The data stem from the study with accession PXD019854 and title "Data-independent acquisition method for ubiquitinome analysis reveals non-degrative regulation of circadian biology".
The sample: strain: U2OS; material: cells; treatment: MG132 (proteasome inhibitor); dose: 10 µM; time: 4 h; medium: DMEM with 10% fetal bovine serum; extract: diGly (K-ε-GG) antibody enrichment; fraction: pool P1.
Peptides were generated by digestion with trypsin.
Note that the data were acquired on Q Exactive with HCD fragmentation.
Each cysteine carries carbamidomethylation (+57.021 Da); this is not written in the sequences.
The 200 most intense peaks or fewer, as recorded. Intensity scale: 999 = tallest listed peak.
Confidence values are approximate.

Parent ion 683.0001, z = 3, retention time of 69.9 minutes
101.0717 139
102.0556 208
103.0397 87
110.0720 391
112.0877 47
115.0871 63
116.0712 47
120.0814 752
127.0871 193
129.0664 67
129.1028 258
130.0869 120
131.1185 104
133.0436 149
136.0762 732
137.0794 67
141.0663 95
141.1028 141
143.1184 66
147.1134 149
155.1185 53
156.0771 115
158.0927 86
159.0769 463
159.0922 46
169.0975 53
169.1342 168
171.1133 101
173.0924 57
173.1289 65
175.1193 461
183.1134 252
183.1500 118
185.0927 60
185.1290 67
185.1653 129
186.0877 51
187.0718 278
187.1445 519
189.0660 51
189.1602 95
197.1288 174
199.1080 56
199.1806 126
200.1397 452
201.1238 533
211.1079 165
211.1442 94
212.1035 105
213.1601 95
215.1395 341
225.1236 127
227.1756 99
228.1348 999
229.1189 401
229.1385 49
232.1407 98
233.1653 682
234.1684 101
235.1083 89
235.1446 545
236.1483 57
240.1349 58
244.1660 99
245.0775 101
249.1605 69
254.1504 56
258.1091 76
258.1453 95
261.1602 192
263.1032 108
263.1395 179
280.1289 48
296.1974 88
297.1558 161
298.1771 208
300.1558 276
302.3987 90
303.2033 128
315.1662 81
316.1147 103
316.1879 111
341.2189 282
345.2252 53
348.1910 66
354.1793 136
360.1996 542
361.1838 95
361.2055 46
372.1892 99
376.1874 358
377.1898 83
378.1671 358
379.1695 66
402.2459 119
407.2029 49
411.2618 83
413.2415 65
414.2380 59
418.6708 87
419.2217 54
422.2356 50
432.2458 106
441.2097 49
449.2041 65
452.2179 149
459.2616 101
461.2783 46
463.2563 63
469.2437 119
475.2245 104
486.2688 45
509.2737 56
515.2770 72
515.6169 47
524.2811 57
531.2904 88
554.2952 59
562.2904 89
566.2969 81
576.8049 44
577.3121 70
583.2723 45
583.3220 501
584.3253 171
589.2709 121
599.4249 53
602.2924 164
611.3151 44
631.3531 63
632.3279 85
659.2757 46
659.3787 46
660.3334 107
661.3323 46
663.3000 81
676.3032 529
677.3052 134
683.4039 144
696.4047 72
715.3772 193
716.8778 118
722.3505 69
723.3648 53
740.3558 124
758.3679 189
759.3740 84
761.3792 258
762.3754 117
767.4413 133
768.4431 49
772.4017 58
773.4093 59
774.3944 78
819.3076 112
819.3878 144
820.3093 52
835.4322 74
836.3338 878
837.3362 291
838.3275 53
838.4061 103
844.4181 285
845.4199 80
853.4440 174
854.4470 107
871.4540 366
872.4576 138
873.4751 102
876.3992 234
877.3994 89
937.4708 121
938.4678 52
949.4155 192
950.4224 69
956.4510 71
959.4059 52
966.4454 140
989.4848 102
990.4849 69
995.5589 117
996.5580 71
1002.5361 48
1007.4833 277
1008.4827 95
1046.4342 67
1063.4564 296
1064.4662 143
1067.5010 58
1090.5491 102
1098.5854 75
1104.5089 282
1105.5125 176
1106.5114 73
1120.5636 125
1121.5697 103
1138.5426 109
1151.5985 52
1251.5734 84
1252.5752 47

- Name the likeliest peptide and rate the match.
  EK[GG]SLGELINICSNDGQR
Estimated confidence: 99%
Other contenders: nothing close

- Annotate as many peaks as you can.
  101.0717 imm(Q); 102.0556 a(1); 112.0877 imm(R-NH3); 133.0436 imm(C(cam)); 158.0927 y(1)-NH3; 175.1193 y(1); 240.1349 internal SLG-H2O; 258.1453 internal SLG; 300.1558 internal LGE; 315.1662 b(5) 2+; 341.2189 internal LIN; 354.1793 b(2)-H2O; 360.1996 y(3); 361.2055 y(3) isotope; 372.1892 b(2); 413.2415 internal LGEL; 418.6708 y(7) 2+; 441.2097 b(3)-H2O; 475.2245 y(4); 554.2952 b(4)-H2O; 589.2709 y(5); 611.3151 b(5)-H2O; 659.2757 y(6)-NH3; 676.3032 y(6); 677.3052 y(6) isotope; 740.3558 b(6)-H2O; 758.3679 b(6); 759.3740 b(6) isotope; 819.3076 y(7)-NH3; 820.3093 y(7)-NH3 isotope; 836.3338 y(7); 837.3362 y(7) isotope; 838.4061 y(15) 2+; 853.4440 b(7)-H2O; 854.4470 b(7)-H2O isotope; 871.4540 b(7); 872.4576 b(7) isotope; 949.4155 y(8); 950.4224 y(8) isotope; 1046.4342 y(9)-NH3; 1063.4564 y(9); 1064.4662 y(9) isotope; 1098.5854 b(9)

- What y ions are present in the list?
  y1, y3, y4, y5, y6, y7, y8, y9 and y15.

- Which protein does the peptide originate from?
  ATP-binding cassette sub-family C member 5 (ABCC5, O15440), residues 270 to 286.

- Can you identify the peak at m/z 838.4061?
  The peak at m/z 838.4061 is y(15) 2+: the last 15 residues (SLGELINICSNDGQR), charge 2+.